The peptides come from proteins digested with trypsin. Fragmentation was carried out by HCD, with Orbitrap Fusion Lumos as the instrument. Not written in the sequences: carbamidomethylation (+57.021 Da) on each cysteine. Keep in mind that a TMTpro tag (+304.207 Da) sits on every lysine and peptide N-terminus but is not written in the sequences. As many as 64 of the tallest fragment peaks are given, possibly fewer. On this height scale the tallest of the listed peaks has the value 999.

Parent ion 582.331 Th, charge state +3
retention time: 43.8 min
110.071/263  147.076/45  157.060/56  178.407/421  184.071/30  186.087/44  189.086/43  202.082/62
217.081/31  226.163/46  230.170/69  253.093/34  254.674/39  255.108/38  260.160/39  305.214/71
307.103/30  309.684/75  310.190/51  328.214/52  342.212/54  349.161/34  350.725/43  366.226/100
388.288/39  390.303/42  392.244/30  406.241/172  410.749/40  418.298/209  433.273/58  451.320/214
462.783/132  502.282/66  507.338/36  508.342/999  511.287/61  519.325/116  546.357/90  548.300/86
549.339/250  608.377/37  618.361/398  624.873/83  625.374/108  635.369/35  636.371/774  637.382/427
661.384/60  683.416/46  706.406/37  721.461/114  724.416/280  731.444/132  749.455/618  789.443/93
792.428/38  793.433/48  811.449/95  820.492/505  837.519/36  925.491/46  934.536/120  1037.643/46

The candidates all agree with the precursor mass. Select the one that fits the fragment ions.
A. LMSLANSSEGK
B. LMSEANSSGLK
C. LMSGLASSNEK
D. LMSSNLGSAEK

Final answer: A, LMSLANSSEGK. The counts of b and y ions that match are 14 for A, 5 for B, 5 for C and 5 for D.

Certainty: high, 99%
Ions assigned: 508.342 y2; 636.371 b3; 749.455 b4; 820.492 b5; 637.382 y3; 618.361 b3-H2O; 724.416 y4; 549.339 b2; 451.320 y1; 418.298 b1; 731.444 b4-H2O; 934.536 b6; 721.461 a4; 811.449 y5; 305.214 tag ion; 202.082 internal-NS; 310.190 y3-H2O++; 793.433 y5-H2O; 226.163 y1++; 925.491 y6; 186.087 internal-AN; 189.086 internal-SE-CO; 390.303 a1; 254.674 y2++; 706.406 y4-H2O; 608.377 a3; 217.081 internal-SE; 184.071 internal-NS-H2O